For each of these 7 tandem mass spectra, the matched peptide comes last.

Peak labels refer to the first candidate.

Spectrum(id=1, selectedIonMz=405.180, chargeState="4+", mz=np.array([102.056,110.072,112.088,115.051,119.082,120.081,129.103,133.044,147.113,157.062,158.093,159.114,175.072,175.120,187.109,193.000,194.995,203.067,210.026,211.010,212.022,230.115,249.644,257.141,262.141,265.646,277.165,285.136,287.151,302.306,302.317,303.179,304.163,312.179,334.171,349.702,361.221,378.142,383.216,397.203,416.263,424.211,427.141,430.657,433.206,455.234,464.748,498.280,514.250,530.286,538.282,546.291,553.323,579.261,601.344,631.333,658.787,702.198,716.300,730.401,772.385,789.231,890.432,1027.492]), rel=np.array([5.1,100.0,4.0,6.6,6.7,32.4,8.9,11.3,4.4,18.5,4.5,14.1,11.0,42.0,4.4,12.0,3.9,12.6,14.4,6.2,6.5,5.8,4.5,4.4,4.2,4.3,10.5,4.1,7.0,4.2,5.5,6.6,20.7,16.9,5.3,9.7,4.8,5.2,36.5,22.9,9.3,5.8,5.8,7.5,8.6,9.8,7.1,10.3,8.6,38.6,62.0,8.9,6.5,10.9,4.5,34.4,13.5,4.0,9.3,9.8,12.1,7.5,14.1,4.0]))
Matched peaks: y1 (175.12), y2 (312.18), y3 (383.22), y4 (530.29), y4²⁺ (265.65), y5 (631.33), y6 (730.40), y7 (890.43), y8 (1027.49), y8²⁺ (514.25), y10²⁺ (658.79), y11²⁺ (716.30), b2 (187.11), y1-NH3 (158.09), a2 (159.11), int SD-CO (175.07), int SD (203.07), int C(+57.02)EH (427.14), immonium E (102.06), immonium H (110.07), immonium R-NH3 (112.09), immonium F (120.08), immonium C(cam) (133.04)
Leading candidate: VSDC(+57.02)EHC(+57.02)VTFAHR
P(correct): 99%
Other possibilities: n/a

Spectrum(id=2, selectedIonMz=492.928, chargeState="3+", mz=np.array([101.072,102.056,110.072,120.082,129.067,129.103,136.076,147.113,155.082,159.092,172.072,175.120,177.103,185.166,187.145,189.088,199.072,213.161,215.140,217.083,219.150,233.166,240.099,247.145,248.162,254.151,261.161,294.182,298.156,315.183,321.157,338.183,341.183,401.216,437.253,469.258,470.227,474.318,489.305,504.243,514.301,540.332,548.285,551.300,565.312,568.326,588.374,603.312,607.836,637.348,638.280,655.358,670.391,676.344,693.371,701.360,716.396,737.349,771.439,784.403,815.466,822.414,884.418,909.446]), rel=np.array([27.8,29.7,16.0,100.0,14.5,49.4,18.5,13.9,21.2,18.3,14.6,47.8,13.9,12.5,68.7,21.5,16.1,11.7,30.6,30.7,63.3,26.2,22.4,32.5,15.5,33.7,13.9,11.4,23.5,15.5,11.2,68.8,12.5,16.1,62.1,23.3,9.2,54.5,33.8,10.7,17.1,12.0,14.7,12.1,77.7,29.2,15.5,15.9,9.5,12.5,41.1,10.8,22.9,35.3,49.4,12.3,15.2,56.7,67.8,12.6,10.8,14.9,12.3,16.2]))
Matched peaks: y1 (175.12), y2 (338.18), y3 (437.25), y4 (565.31), y5 (693.37), y6 (822.41), y7 (909.45), b2 (315.18), b4 (469.26), b5 (568.33), b6 (655.36), b7 (784.40), y2-NH3 (321.16), y4-NH3 (548.29), y5-NH3 (676.34), b2-NH3 (298.16), b5-NH3 (551.30), b6-H2O (637.35), a5 (540.33), int PGV (254.15), int PGVS (341.18), int PGVSE (470.23), immonium Q (101.07), immonium E (102.06), immonium Y (136.08), immonium W (159.09)
Leading candidate: KWPGVSEQQVYR
P(correct): 99%
Other possibilities: n/a

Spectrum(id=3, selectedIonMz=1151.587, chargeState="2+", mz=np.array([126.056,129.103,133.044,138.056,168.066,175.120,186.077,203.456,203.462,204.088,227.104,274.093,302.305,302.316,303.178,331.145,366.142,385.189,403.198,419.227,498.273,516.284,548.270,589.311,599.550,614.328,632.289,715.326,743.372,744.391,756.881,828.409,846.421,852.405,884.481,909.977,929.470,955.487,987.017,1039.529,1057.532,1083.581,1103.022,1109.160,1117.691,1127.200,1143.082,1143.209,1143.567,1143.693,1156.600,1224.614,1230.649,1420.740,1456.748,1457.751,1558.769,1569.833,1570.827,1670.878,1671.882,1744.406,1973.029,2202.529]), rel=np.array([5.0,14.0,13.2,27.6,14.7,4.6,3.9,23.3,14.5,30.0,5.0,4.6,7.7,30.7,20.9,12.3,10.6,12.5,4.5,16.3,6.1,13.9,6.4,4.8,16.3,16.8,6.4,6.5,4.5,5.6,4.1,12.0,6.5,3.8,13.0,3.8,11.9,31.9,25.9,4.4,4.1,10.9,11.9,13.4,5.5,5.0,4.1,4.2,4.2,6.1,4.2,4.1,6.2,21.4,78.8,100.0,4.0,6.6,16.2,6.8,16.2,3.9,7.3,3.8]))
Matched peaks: y5 (419.23), y6 (548.27), y8 (744.39), y10 (955.49), y11 (1083.58), y12 (1230.65), y14 (1456.75), y15 (1569.83), y16 (1670.88), b3 (331.15), b6 (632.29), b8 (846.42), b14 (1558.77), y1-H2O (129.10), y18-NH3²⁺ (929.47), y20-H2O²⁺ (1057.53), b7-H2O (715.33), int PGFT (403.20), int PGFTL (516.28), immonium C(cam) (133.04), y14 iso1 (1457.75)
Leading candidate: LGC(+57.02)PGFTLPEFKPNPVEGGASK
P(correct): 99%
Other possibilities: n/a

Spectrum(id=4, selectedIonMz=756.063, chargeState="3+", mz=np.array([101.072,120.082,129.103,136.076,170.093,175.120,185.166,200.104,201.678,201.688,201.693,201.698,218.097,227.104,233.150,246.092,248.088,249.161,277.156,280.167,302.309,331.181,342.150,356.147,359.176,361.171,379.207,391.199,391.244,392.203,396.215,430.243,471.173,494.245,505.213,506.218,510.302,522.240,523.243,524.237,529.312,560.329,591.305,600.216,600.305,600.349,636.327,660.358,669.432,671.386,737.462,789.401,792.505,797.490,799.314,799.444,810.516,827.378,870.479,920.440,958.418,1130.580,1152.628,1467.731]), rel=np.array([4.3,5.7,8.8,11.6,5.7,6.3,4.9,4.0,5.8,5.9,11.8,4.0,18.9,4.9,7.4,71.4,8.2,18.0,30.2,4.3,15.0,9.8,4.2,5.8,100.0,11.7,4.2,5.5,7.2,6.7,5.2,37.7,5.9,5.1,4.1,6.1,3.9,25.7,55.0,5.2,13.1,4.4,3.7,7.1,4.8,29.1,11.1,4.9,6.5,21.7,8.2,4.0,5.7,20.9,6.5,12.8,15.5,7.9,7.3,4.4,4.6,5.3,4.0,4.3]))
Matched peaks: y1 (175.12), y4 (430.24), y5 (529.31), y6 (600.35), y7 (671.39), y8 (799.44), y9 (870.48), b6 (669.43), b7 (797.49), b10 (1152.63), b13 (1467.73), b14-H2O²⁺ (789.40), int PEE (356.15), int PEED (471.17), int PEEDE (600.22), immonium Q (101.07)
Leading candidate: KVSLQLQPEEDEAQAAVPASR
P(correct): 99%
Other possibilities: n/a

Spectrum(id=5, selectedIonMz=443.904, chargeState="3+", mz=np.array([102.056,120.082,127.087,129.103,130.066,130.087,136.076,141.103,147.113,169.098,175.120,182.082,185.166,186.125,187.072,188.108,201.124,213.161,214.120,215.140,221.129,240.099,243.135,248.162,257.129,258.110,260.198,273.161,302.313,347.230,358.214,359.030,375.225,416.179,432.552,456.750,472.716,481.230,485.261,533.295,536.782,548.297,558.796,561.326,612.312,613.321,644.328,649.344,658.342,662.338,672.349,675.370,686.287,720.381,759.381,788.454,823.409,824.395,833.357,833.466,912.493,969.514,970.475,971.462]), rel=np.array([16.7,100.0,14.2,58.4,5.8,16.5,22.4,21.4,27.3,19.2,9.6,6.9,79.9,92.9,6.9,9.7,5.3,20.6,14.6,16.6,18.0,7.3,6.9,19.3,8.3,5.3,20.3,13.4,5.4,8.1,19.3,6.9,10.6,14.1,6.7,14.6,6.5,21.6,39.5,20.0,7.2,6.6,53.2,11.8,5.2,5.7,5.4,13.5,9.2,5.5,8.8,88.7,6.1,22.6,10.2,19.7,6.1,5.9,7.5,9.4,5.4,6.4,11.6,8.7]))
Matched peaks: y1 (147.11), y3 (358.21), y8 (912.49), y8²⁺ (456.75), y9 (969.51), y9²⁺ (485.26), y10²⁺ (558.80), b2 (214.12), y1-H2O (129.10), y1-NH3 (130.09), a2 (186.13), immonium F (120.08)
Leading candidate: NVFGPVRDSPNK
P(correct): 90%
Other possibilities: n/a

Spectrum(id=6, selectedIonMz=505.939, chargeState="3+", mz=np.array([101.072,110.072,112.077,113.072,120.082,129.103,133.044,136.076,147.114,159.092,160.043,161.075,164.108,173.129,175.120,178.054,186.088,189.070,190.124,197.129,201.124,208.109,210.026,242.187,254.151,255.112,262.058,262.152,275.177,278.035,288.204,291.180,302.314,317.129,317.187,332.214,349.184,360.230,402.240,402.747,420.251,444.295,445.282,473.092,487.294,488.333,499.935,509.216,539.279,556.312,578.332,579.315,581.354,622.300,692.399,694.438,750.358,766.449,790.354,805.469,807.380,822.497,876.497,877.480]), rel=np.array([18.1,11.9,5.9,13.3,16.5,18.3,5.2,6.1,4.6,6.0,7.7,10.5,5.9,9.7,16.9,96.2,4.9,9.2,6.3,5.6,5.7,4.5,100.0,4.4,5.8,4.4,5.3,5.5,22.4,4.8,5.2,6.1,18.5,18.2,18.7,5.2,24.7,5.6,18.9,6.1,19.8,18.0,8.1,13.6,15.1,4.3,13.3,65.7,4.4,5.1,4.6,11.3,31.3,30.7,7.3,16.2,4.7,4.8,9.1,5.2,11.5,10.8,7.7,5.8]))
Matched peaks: y1 (175.12), y2 (262.15), y3 (349.18), y4 (509.22), y4²⁺ (255.11), y5 (622.30), y6 (750.36), y7 (807.38), b7 (766.45), y7-NH3 (790.35), b2-H2O (208.11), b5-H2O (578.33), b5-NH3 (579.32), b6-NH3 (692.40), b8-H2O (876.50), b8-NH3 (877.48), a1 (101.07), precursor-H2O³⁺ (499.94), immonium C(cam) (133.04)
Leading candidate: QPIKEIGQIC(+57.02)SSR
P(correct): 99%
Other possibilities: n/a

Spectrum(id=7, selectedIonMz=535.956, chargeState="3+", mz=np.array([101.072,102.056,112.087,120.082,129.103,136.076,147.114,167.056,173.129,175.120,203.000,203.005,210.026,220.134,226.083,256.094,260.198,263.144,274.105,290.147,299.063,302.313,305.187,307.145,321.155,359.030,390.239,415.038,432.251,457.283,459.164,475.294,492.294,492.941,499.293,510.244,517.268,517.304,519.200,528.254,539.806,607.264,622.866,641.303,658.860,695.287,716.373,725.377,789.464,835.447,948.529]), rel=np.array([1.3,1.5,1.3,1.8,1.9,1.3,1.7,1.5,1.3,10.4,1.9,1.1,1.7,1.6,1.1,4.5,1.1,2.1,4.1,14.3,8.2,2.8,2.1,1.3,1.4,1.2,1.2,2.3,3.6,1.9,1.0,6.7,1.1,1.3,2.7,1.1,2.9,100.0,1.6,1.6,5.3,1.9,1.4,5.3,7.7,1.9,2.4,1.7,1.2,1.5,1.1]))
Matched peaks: y1 (175.12), y2 (290.15), y9²⁺ (539.81), y12³⁺ (492.94), b4 (528.25), b7 (835.45), b8 (948.53), b11²⁺ (658.86), b12²⁺ (716.37), y5-NH3 (641.30), y5-NH3²⁺ (321.16), b2-H2O (226.08), b4-H2O (510.24), a1 (102.06), immonium Q (101.07), immonium R-NH3 (112.09)
Leading candidate: ENQRPPLLPRDDR
P(correct): 90%
Other possibilities: n/a

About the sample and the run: Biological source: Bos taurus. Sample conditions: material: in vitro matured oocytes (pool of 200). Protein digestion was performed with trypsin. Instrument used: Q Exactive.